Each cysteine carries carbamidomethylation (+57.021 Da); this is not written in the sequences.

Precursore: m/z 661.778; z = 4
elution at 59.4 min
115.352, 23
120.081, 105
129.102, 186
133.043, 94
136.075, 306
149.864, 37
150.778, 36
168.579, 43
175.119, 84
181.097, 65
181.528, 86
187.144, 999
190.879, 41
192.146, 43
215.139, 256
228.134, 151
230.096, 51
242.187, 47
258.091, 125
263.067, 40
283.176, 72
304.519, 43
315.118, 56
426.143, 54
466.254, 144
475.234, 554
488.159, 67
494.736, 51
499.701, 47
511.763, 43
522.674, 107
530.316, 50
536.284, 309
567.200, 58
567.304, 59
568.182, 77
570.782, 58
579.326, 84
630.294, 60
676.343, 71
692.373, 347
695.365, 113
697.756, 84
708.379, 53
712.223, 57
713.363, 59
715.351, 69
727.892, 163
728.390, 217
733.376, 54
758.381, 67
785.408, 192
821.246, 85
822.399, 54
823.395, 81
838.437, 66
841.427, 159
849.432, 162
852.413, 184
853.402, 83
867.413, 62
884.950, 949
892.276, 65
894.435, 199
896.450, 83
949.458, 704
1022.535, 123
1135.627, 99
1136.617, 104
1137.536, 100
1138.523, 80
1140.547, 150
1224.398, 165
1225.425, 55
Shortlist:
#1 EPGCGCCATCALGLGMPCGVYTPR - fairly confident, 90%
Calculated mass: 2643.0831 Da; Share of listed intensity explained: 31%; Backbone bonds with an ion: 9 of 23; Protein match: Insulin-like growth factor-binding protein 4 (IGFBP4, P22692); Species: Homo sapiens
Labelled peaks: 175.119 -> y1 | 536.284 -> y4 | 692.373 -> y6 | 852.413 -> y7 | 949.458 -> y8 | 475.234 -> y8++ | 1137.536 -> y10 | 821.246 -> b7 | 892.276 -> b8 | 1224.398 -> b11 | 426.143 -> b4-H2O | 228.134 -> int. GLG | 133.043 -> immonium C(cam) | 136.075 -> immonium Y
Probable co-eluting peptide: TIAQDYGVLKADEGISFR [z=3] - 215.139 -> b2 | 579.326 -> y5 | 823.395 -> y7 | 894.435 -> y8 | 1022.535 -> y9

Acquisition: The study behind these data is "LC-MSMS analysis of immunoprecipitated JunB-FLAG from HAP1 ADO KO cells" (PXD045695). Taxonomy: Homo sapiens. Sample conditions: strain: HAP1; material: cells; genotype: ADO knockout, transfected with JUNB-FLAG plasmid; health: chronic myelogenous leukemia derived cell line; treatment: non-targeting control siRNA; dose: 25 nM siRNA; medium: IMDM; extract: JUNB-FLAG immunoprecipitation (Flag-Trap), Arg-C digest. How were the spectra acquired? On Orbitrap Eclipse, using HCD.